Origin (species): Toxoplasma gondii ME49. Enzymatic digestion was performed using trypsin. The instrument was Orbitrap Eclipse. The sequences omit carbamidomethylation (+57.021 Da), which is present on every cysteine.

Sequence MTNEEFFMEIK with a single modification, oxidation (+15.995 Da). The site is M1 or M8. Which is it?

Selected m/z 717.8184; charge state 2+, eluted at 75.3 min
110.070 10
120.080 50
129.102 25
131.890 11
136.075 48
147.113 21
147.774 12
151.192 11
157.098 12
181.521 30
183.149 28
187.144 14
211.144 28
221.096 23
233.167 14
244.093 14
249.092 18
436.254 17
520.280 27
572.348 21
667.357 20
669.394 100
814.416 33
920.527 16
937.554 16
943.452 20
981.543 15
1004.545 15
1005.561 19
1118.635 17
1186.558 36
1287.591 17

The answer is M1, corresponding to M[Oxidation]TNEEFFMEIK. Ion evidence (y4 at 520.280, y6 at 814.416 and y9 at 1186.558) fits M1, not M8.

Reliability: 99%
Ion assignments:
y1 +K	147.113
y4 +MEI	520.280
y5 +F	667.357
y6 +F	814.416
y7 +E	943.452
y9 +NE	1186.558
y10 +T	1287.591
b2 +M[Oxidation]T	249.092
y1-H2O	129.102
a2	221.096
imm. F	120.080